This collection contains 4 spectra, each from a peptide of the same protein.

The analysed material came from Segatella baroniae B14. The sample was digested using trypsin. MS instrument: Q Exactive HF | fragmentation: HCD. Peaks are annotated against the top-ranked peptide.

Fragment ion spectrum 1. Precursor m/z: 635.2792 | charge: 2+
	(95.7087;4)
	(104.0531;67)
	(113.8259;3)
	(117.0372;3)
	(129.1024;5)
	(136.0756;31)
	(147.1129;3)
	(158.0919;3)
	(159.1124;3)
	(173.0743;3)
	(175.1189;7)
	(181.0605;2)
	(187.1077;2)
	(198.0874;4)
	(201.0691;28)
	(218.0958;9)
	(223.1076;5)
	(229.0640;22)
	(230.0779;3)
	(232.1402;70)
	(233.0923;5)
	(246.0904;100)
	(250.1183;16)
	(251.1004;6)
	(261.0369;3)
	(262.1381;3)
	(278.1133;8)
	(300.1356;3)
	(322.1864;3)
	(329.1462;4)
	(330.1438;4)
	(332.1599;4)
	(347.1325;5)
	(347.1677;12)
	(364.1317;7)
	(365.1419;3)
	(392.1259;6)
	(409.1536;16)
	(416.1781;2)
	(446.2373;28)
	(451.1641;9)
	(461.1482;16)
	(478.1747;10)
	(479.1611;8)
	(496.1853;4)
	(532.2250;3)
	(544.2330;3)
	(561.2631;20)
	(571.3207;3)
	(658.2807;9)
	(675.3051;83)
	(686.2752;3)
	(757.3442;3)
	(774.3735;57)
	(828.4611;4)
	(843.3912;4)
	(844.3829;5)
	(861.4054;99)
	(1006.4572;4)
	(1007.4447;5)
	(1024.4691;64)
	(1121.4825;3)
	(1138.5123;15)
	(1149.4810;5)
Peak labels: 175.1189: y(1) +R; 232.1402: y(2) +G; 347.1677: y(3) +D; 446.2373: y(4) +V; 561.2631: y(5) +D; 675.3051: y(6) +N; 774.3735: y(7) +V; 861.4054: y(8) +S; 1024.4691: y(9) +Y; 1138.5123: y(10) +N; 246.0904: b(2) +MN; 409.1536: b(3) +Y; 496.1853: b(4) +S; 158.0919: y(1)-NH3; 330.1438: y(3)-NH3; 544.2330: y(5)-NH3; 658.2807: y(6)-NH3; 757.3442: y(7)-NH3; 843.3912: y(8)-H2O; 844.3829: y(8)-NH3; 1006.4572: y(9)-H2O; 1007.4447: y(9)-NH3; 1121.4825: y(10)-NH3; 229.0640: b(2)-NH3; 392.1259: b(3)-NH3; 478.1747: b(4)-H2O; 479.1611: b(4)-NH3; 218.0958: a(2); 159.1124: SV-CO internal; 187.1077: SV internal; 223.1076: YS-CO internal; 230.0779: ND internal; 233.0923: YS-H2O internal; 250.1183: NY-CO internal; 251.1004: YS internal; 278.1133: NY internal; 329.1462: VND internal; 416.1781: SVND internal; 104.0531: Imm-M; 136.0756: Imm-Y
Putative IDs:
  MNYSVNDVDGR [99%]

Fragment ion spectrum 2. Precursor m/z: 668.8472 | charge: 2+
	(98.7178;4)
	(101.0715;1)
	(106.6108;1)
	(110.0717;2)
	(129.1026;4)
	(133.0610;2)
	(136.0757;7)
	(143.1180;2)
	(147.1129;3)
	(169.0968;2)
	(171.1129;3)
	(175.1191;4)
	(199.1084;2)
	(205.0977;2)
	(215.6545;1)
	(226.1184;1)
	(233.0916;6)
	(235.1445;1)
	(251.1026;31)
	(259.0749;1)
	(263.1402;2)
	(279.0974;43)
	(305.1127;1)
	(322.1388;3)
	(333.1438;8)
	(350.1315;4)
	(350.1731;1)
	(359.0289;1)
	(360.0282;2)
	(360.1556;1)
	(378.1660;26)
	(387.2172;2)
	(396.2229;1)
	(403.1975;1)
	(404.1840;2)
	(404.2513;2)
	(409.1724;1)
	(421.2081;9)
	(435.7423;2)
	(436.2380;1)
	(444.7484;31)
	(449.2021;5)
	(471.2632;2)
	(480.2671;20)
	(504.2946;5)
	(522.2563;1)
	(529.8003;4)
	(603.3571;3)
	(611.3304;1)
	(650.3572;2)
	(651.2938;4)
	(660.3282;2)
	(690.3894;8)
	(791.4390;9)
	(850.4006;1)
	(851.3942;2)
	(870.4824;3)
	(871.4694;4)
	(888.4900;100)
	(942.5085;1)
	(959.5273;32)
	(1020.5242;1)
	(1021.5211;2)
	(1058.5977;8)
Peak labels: 175.1191: y(1) +R; 603.3571: y(5); 690.3894: y(6) +S; 791.4390: y(7) +T; 396.2229: y(7)^2; 888.4900: y(8) +P; 444.7484: y(8)^2; 959.5273: y(9) +A; 480.2671: y(9)^2; 1058.5977: y(10) +V; 529.8003: y(10)^2; 611.3304: y(11)^2 +Y; 279.0974: b(2) +N(deam)Y; 378.1660: b(3) +V; 449.2021: b(4) +A; 387.2172: y(7)-H2O^2; 870.4824: y(8)-H2O; 871.4694: y(8)-NH3; 435.7423: y(8)-H2O^2; 436.2380: y(8)-NH3^2; 942.5085: y(9)-NH3; 471.2632: y(9)-H2O^2; 360.1556: b(3)-H2O; 251.1026: a(2); 350.1731: a(3); 421.2081: a(4); 660.3282: p-NH3^2; 143.1180: VA-CO internal; 169.0968: AP internal; 171.1129: VA internal; 199.1084: PT internal; 235.1445: YV-CO internal; 263.1402: YV internal; 136.0757: Imm-Y
Putative IDs:
  N(deam)YVAPTSVSNKR [99%]

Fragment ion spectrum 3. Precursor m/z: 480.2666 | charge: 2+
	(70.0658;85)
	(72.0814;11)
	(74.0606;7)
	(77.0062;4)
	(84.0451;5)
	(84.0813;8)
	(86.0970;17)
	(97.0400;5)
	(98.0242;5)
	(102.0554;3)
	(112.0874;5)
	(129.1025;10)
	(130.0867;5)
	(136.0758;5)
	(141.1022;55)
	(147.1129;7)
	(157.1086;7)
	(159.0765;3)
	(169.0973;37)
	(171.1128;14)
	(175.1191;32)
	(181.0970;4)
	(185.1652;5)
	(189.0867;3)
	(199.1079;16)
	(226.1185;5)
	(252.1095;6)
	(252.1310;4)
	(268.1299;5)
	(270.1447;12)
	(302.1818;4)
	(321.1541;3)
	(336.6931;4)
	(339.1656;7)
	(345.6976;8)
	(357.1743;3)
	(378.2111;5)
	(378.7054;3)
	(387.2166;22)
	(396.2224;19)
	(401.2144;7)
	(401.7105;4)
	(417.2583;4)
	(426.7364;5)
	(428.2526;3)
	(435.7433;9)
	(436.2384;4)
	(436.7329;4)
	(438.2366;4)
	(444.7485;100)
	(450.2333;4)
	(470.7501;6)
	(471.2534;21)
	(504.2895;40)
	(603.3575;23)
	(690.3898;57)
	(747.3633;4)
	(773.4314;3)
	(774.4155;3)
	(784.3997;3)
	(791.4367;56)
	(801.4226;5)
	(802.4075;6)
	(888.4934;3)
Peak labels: 175.1191: y(1) +R; 417.2583: y(3) +NK; 504.2895: y(4) +S; 603.3575: y(5) +V; 302.1818: y(5)^2; 690.3898: y(6) +S; 345.6976: y(6)^2; 791.4367: y(7) +T; 396.2224: y(7)^2; 888.4934: y(8) +P; 444.7485: y(8)^2; 169.0973: b(2) +AP; 270.1447: b(3) +T; 357.1743: b(4) +S; 157.1086: y(1)-H2O; 336.6931: y(6)-H2O^2; 773.4314: y(7)-H2O; 774.4155: y(7)-NH3; 387.2166: y(7)-H2O^2; 435.7433: y(8)-H2O^2; 436.2384: y(8)-NH3^2; 252.1310: b(3)-H2O; 339.1656: b(4)-H2O; 438.2366: b(5)-H2O; 141.1022: a(2); 171.1128: PT-CO internal; 181.0970: PT-H2O internal; 189.0867: TS internal; 199.1079: PT internal; 70.0658: Imm-P; 72.0814: Imm-V; 74.0606: Imm-T; 84.0813: Imm-K-NH3; 112.0874: Imm-R-NH3
Putative IDs:
  APTSVSNKR [99%]

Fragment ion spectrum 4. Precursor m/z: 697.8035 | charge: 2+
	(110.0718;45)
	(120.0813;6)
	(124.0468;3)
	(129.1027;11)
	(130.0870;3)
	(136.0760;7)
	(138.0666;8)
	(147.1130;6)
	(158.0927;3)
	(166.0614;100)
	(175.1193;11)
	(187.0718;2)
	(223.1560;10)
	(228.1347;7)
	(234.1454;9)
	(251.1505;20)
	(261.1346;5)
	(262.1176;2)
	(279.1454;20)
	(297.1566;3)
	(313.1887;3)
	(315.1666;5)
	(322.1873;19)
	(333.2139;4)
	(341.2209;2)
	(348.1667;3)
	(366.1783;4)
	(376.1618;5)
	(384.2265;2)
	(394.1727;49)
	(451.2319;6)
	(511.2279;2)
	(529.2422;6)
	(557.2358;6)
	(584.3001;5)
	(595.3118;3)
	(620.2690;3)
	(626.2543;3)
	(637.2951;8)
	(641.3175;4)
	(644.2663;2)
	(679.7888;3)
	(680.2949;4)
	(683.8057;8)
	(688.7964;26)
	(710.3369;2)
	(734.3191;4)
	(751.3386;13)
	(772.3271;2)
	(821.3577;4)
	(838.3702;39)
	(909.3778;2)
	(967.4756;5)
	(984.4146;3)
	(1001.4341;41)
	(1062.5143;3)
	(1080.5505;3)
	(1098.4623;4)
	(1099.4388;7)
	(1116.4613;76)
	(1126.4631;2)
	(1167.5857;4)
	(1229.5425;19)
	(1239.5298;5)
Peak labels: 175.1193: y(1) +R; 322.1873: y(2) +F; 451.2319: y(3) +E; 637.2951: y(5) +GE; 751.3386: y(6) +N; 838.3702: y(7) +S; 1001.4341: y(8) +Y; 1116.4613: y(9) +D; 1229.5425: y(10) +I; 166.0614: b(1) +(fo)-H; 279.1454: b(2) +I; 394.1727: b(3) +D; 557.2358: b(4) +Y; 644.2663: b(5) +S; 158.0927: y(1)-NH3; 620.2690: y(5)-NH3; 984.4146: y(8)-NH3; 1099.4388: y(9)-NH3; 261.1346: b(2)-H2O; 376.1618: b(3)-H2O; 626.2543: b(5)-H2O; 138.0666: a(1); 251.1505: a(2); 366.1783: a(3); 529.2422: a(4); 688.7964: p-H2O^2; 187.0718: GE internal; 110.0718: Imm-H; 120.0813: Imm-F; 136.0760: Imm-Y
Putative IDs:
  (fo)-HIDYSNGEEFR [90%]

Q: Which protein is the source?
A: Uncharacterized protein (PBR_0146, D8DXW1).

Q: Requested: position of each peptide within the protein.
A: HIDYSNGEEFR (202-212), MNYSVNDVDGR (498-508), NYVAPTSVSNKR (509-520), APTSVSNKR (512-520).

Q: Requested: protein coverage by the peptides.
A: 34 of its 531 residues (6%).